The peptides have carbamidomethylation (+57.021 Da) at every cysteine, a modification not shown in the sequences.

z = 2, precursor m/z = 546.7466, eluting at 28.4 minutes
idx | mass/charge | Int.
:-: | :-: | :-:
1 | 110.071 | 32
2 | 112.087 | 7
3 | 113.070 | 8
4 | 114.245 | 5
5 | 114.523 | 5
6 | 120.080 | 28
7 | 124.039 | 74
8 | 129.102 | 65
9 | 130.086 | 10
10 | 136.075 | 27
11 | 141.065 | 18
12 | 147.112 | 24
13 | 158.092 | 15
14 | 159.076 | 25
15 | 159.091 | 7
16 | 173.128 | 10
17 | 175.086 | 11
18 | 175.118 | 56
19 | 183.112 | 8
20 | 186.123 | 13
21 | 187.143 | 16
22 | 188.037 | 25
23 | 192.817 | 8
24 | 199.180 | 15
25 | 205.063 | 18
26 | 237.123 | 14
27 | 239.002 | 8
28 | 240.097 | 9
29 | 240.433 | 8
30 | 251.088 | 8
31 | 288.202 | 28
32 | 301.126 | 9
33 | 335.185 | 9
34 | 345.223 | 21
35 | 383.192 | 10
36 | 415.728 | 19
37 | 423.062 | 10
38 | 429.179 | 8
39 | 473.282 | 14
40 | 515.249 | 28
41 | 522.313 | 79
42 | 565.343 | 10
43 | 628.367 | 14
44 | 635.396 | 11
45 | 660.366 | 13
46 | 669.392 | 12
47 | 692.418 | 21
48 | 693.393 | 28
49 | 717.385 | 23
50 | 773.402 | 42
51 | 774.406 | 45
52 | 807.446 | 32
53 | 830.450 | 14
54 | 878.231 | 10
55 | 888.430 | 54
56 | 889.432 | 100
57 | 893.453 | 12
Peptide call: GM(ox)DGGWQGIR
Confidence: firm, 99%
Mods: oxidation on M2
Monoisotopic mass: 1091.4818 Da
Share of listed intensity explained: 23%
Measured neutral mass: 1091.479 Da
Matched peaks:
- 175.12: y1
- 288.20: y2
- 345.22: y3
- 473.28: y4
- 773.40: y7
- 888.43: y8
- 205.06: b2
- 158.09: y1-NH3
- 141.07: b2-CH4SO
- 301.13: internal-GGW
- 112.09: imm(R-NH3)
- 159.09: imm(W)

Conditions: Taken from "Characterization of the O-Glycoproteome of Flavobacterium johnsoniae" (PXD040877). The sample is from Flavobacterium johnsoniae UW101. Conditions of this sample: strain: UW101; extract: SDS-PAGE gel bands, trypsin digest. The digestion used trypsin. Run on Orbitrap Fusion Lumos.